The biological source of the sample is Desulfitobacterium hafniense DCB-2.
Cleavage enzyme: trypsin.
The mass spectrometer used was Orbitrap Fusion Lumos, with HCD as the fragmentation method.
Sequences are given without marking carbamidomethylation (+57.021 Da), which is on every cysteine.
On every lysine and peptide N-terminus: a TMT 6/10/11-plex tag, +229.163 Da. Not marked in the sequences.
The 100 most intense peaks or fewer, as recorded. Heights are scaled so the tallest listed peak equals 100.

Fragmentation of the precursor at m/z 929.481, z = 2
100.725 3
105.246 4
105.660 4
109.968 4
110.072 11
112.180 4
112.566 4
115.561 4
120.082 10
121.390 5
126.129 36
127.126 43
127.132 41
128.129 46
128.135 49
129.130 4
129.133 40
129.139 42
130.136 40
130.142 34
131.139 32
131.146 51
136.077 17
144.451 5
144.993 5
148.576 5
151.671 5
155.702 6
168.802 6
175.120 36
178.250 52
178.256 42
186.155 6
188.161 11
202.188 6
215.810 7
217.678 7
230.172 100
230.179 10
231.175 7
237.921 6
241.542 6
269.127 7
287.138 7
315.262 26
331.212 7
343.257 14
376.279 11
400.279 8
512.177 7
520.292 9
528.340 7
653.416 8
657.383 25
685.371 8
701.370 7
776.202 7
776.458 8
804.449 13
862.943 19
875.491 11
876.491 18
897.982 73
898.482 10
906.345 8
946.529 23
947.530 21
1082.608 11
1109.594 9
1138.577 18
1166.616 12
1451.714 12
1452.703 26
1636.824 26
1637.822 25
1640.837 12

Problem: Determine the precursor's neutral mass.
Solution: The neutral mass is 1856.947 Da, from (m/z − 1.00728) × 2.

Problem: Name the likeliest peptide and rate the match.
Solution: LGQEFAAYGQM[Oxidation]LER (confidence 99%)

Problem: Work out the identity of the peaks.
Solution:
- y1, 175.12
- b1, 343.26
- b2, 400.28
- b3, 528.34
- b4, 657.38
- b5, 804.45
- b6, 875.49
- b7, 946.53
- b8, 1109.59
- b9, 1166.62
- y2-NH3, 287.14
- y6-CH4SO, 685.37
- y13-CH4SO, 1451.71
- a1, 315.26
- a5, 776.46
- Imm-F, 120.08
- Imm-Y, 136.08
- tag ion, 230.17
- reporter, 126.13
- reporter, 127.13
- reporter, 127.13
- reporter, 128.13
- reporter, 128.14
- reporter, 129.13
- reporter, 129.13
- reporter, 129.14
- reporter, 130.14
- reporter, 130.14
- reporter, 131.14
- reporter, 131.15
- tag ion isotope, 231.18
- b7 isotope, 947.53

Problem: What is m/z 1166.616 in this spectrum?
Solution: Assignment for m/z 1166.616: b9, i.e. the first 9 residues (LGQEFAAYG), charge 1+.

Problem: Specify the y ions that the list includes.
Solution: y1.

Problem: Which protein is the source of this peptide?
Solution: Aspartate ammonia-lyase (Dhaf_4355, B8FVF8), residues 193 to 206.

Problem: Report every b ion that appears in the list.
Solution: b1, b2, b3, b4, b5, b6, b7, b8 and b9.